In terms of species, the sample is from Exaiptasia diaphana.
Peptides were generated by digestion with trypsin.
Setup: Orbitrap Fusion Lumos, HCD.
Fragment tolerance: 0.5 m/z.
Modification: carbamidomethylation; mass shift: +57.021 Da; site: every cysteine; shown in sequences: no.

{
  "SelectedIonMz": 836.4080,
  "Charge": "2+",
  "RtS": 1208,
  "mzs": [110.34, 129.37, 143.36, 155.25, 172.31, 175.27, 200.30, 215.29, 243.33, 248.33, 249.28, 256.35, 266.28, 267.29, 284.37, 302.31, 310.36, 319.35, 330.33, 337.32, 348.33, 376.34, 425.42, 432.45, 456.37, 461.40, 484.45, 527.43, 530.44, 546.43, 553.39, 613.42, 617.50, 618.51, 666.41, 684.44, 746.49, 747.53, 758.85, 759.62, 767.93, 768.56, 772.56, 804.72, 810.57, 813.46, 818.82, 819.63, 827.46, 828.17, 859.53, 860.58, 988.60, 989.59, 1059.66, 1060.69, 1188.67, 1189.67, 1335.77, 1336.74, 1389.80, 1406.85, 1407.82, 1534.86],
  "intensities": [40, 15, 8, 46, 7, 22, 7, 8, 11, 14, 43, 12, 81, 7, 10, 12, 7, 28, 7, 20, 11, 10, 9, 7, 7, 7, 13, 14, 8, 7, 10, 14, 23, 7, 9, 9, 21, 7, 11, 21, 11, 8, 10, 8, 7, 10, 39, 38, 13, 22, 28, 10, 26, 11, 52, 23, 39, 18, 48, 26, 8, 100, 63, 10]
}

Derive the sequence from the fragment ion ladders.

A precursor at m/z 836.4080 with charge 2+ means a neutral mass of 1670.801 Da.

Start at 19.018 (water plus a proton) and follow the y series from the C-terminus:
y1 175.27: +156.25 = R
y3 432.45: +257.18 = a gap that fits A + W, or C(+57.02) + P, or E + K/Q, or R + T (order open)
y4 546.43: +113.98 = N
y5 617.50: +71.07 = A
y6 746.49: +128.99 = E
y7 859.53: +113.04 = L/I
y8 988.60: +129.07 = E
y9 1059.66: +71.06 = A
y10 1188.67: +129.01 = E
y11 1335.77: +147.10 = F
y12 1406.85: +71.08 = A
y13 1534.86: +128.01 = K/Q
From: last y ion; to: whole peptide (MH+); difference: 136.95 = H

The b series goes from the N-terminus, and its starting value is a proton (1.007):
b2 266.28: +265.27 = a gap that fits H + K/Q (order open)
b3 337.32: +71.04 = A
b4 484.45: +147.13 = F
b5 613.42: +128.97 = E
b6 684.44: +71.02 = A
b7 813.46: +129.02 = E

Combined: H(K/Q)AFEAELEAN{257.18}R. These steps give only the mass of each gap. L stands for leucine or isoleucine, which have the same mass.

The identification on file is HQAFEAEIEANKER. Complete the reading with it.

257.18 Da is KE, whose residues add up to 257.138.
Total: 1670.801 Da calculated, 1670.801 Da from the precursor.

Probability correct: 0.99
Peak annotations: 175.27 -> y1, 432.45 -> y3, 546.43 -> y4, 617.50 -> y5, 746.49 -> y6, 859.53 -> y7, 988.60 -> y8, 1059.66 -> y9, 530.44 -> y9++, 1188.67 -> y10, 1335.77 -> y11, 1406.85 -> y12, 1534.86 -> y13, 767.93 -> y13++, 266.28 -> b2, 337.32 -> b3, 484.45 -> b4, 613.42 -> b5, 684.44 -> b6, 813.46 -> b7, 1389.80 -> y12-NH3, 248.33 -> b2-H2O, 249.28 -> b2-NH3, 319.35 -> b3-H2O, 666.41 -> b6-H2O, 456.37 -> a4, 827.46 -> precursor-H2O++, 618.51 -> y5 iso1, 747.53 -> y6 iso1, 860.58 -> y7 iso1, 989.59 -> y8 iso1, 1060.69 -> y9 iso1, 1189.67 -> y10 iso1, 1336.74 -> y11 iso1, 1407.82 -> y12 iso1